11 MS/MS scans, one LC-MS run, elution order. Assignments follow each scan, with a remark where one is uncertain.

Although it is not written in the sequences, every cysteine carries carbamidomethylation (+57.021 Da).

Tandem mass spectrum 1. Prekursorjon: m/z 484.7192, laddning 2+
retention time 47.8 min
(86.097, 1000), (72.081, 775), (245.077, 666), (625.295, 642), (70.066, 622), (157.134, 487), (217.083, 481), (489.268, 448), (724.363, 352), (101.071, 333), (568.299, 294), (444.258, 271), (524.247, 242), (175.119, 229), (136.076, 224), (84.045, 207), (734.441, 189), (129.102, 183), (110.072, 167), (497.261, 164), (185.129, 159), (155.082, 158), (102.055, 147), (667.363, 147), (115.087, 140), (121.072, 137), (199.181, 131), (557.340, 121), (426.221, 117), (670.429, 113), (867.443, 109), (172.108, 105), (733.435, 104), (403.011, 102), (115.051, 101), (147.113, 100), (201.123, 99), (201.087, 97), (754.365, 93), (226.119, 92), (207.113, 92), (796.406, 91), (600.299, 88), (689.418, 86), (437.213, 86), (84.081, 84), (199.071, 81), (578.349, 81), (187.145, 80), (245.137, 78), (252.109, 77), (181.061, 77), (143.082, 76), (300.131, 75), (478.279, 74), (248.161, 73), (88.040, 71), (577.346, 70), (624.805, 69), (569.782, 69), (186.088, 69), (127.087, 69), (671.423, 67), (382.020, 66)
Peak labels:
- 175.12: y1
- 437.21: y3
- 524.25: y4
- 625.30: y5
- 724.36: y6
- 245.08: b2
- 88.04: a1
- 217.08: a2
- 72.08: imm(V)
- 84.05: imm(E-H2O)
- 102.06: imm(E)
Putative peptide: DEVTSFDR
Reliability: fairly confident
Precursor error: -0.9 ppm | Measured neutral mass: 967.424 Da

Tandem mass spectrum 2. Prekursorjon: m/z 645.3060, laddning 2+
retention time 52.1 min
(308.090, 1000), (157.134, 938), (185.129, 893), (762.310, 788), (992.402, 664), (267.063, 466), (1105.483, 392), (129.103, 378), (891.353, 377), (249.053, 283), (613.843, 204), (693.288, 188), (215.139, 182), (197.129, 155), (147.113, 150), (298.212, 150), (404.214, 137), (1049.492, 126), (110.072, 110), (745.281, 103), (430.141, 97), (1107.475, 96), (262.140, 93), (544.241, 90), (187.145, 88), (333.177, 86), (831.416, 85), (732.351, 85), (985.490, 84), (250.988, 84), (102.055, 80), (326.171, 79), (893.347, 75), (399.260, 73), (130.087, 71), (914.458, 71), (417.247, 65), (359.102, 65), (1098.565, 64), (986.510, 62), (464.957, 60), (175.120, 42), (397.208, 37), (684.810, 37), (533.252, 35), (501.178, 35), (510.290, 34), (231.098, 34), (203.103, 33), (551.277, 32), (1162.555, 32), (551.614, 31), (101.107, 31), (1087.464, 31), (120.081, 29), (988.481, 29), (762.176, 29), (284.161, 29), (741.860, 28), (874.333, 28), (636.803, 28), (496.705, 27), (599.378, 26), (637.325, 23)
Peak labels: no ion series assigned
Putative peptide: unassigned
Measured neutral mass: 1288.597 Da

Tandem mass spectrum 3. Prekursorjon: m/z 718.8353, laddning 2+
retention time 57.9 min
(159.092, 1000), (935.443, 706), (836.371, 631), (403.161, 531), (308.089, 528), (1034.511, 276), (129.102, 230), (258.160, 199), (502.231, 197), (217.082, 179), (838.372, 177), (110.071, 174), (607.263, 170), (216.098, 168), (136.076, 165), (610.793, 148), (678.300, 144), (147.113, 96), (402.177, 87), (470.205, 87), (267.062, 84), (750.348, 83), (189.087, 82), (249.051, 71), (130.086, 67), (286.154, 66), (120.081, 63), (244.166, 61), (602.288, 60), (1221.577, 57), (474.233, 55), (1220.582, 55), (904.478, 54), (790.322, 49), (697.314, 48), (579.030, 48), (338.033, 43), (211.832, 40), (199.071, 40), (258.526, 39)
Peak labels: no ion series assigned
Putative peptide: no confident match
Measured neutral mass: 1435.656 Da

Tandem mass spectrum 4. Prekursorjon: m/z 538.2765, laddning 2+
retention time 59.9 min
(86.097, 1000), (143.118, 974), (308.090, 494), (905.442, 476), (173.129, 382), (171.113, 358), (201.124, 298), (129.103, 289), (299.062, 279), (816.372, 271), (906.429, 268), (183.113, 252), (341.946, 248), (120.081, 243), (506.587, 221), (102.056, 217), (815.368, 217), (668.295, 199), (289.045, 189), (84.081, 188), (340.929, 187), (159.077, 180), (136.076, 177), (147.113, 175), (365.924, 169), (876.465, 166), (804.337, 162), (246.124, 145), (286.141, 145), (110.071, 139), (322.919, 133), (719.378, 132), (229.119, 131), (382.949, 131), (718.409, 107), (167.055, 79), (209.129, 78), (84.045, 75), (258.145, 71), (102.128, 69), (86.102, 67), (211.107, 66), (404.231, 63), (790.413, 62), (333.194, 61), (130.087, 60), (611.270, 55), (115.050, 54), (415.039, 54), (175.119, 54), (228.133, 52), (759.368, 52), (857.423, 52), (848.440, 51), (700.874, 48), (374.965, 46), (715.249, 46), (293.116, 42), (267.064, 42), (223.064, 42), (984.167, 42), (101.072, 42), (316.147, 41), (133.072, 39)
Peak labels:
- 147.11: y1
- 333.19: y2
- 404.23: y3
- 719.38: y6
- 790.41: y7
- 905.44: y8
- 171.11: b2
- 286.14: b3
- 129.10: y1-H2O
- 130.09: y1-NH3
- 143.12: a2
- 258.15: a3
- 84.05: imm(E-H2O)
- 84.08: imm(K-NH3)
- 102.06: imm(E)
Putative peptide: AVDASVEAWK
Reliability: fairly confident
Precursor error: +3.6 ppm | Measured neutral mass: 1074.538 Da

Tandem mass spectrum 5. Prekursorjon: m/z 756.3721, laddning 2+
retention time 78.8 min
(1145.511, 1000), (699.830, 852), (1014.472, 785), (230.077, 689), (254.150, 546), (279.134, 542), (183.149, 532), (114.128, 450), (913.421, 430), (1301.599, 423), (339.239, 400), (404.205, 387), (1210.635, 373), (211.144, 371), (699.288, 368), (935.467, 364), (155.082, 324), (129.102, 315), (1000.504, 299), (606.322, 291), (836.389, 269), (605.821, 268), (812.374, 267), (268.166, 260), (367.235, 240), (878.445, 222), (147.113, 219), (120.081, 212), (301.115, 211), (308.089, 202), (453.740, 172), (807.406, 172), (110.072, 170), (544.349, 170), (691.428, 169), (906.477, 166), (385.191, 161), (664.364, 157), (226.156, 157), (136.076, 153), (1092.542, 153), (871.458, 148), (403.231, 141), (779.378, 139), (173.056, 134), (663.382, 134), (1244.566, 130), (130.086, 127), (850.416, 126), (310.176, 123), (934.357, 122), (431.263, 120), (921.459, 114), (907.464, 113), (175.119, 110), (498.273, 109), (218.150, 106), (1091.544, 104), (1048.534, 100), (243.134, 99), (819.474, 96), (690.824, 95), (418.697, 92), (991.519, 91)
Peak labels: no ion series assigned
Putative peptide: no peptide assigned
Measured neutral mass: 1510.730 Da

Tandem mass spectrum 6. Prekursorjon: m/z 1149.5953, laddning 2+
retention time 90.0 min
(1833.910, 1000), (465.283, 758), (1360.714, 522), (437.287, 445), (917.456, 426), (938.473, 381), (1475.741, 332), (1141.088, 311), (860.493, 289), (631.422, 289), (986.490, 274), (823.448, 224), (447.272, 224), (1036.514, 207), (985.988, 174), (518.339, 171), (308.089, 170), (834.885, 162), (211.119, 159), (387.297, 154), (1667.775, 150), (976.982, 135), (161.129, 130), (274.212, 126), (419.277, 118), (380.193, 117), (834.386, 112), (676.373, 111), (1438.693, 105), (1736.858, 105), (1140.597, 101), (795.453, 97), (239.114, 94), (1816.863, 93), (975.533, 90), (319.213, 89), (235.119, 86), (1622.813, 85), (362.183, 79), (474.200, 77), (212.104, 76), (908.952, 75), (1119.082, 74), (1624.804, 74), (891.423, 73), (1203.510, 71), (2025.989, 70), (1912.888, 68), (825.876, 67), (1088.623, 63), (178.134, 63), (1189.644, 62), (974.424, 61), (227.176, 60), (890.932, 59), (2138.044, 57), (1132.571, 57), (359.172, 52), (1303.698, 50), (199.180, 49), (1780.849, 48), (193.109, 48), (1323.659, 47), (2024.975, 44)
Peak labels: no ion series assigned
Putative peptide: no reliable match
Measured neutral mass: 2297.176 Da

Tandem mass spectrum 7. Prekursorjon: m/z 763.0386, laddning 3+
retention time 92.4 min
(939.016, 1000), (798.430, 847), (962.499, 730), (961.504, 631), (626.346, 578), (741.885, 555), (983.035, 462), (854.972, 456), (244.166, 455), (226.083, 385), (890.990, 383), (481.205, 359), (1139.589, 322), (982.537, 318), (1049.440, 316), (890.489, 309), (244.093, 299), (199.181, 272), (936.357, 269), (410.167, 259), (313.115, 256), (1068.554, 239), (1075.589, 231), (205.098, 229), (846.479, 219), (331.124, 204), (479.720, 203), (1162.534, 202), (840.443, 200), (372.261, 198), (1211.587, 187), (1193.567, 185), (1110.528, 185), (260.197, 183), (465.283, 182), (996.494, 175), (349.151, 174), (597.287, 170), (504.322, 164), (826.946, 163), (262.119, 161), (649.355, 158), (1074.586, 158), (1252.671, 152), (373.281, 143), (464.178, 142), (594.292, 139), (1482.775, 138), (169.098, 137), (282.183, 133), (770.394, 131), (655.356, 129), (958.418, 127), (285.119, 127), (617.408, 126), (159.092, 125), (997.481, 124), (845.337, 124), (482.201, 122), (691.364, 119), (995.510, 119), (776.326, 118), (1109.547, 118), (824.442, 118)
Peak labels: no ion series assigned
Putative peptide: unidentified
Measured neutral mass: 2286.094 Da

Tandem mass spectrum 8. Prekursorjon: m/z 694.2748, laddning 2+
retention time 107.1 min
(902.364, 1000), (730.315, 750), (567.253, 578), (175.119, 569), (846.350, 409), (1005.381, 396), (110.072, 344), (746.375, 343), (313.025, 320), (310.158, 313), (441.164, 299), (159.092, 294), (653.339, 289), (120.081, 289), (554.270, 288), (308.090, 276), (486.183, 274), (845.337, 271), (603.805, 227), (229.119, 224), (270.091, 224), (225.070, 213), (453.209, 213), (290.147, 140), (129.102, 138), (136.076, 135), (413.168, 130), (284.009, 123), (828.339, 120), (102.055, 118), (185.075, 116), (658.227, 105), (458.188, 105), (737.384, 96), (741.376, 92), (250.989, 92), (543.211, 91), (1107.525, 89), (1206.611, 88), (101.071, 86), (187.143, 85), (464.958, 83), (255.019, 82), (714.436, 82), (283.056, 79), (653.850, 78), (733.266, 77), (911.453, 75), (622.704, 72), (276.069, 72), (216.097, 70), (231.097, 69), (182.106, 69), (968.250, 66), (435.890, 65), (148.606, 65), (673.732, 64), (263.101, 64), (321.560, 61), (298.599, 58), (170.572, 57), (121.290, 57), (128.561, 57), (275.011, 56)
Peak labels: no ion series assigned
Putative peptide: unidentified
Measured neutral mass: 1386.535 Da

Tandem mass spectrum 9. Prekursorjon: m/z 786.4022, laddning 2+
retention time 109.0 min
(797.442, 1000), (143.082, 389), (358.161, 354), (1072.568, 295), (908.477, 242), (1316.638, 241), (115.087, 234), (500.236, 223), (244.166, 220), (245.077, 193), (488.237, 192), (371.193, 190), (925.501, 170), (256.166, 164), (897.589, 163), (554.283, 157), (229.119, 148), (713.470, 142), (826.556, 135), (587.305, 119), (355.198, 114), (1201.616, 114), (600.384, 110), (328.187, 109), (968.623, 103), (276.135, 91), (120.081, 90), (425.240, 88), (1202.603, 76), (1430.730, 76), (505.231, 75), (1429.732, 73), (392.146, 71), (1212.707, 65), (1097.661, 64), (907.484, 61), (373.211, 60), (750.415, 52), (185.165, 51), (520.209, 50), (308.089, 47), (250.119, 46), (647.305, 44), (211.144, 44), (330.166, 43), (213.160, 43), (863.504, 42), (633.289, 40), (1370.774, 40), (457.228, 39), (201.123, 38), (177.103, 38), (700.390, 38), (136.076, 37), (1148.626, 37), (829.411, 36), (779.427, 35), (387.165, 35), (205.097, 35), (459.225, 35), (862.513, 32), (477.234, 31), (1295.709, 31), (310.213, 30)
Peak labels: no ion series assigned
Putative peptide: unidentified
Measured neutral mass: 1570.790 Da

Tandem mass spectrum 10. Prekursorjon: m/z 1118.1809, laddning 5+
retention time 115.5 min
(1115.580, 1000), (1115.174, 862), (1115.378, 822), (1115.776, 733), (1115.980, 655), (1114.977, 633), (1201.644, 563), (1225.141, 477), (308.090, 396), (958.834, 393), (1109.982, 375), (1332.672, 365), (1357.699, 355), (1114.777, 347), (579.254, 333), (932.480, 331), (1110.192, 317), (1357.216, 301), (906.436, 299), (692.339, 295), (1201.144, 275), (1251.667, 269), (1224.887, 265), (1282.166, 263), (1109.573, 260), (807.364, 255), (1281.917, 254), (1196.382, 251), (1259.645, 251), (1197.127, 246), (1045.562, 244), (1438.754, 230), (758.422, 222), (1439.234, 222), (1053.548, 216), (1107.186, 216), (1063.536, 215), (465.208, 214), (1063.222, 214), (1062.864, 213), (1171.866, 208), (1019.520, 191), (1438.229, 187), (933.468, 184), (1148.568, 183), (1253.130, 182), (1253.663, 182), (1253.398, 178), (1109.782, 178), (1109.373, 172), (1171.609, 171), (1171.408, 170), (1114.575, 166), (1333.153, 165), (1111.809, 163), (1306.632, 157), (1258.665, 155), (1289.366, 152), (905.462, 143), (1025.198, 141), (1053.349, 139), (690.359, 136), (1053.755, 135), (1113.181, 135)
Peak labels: no ion series assigned
Putative peptide: not identified
Measured neutral mass: 5585.868 Da

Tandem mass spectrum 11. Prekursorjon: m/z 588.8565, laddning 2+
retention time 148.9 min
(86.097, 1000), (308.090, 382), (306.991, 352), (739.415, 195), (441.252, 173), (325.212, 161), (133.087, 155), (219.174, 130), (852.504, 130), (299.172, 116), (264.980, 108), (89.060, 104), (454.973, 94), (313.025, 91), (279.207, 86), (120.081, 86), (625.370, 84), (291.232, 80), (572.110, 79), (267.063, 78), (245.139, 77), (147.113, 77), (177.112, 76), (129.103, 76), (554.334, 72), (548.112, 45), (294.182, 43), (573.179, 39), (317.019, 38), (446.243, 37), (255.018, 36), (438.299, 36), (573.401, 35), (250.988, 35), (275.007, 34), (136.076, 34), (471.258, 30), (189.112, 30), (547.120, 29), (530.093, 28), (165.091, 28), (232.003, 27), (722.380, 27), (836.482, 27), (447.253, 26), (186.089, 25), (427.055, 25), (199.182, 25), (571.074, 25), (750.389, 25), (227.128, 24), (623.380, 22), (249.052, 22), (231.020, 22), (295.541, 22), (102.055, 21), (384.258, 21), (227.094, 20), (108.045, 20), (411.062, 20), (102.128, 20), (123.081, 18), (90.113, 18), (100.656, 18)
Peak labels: no ion series assigned
Putative peptide: no peptide assigned
Measured neutral mass: 1175.698 Da

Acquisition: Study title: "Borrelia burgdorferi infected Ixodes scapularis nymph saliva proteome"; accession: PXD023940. The study identifies saliva proteins secreted by Ixodes scapularis nymph ticks, uninfected or infected with Borrelia burgdorferi, to find candidates linked to Lyme disease transmission. Saliva was collected non-invasively from unfed nymphs, from nymphs fed on rabbits every 12 h through 72 h, and from replete-fed nymphs. Each time point was analysed by LC-MS/MS in triplicate. Sample conditions: organism: Ixodes scapularis; material: saliva. The digest was prepared with trypsin. The spectra were recorded on Q Exactive.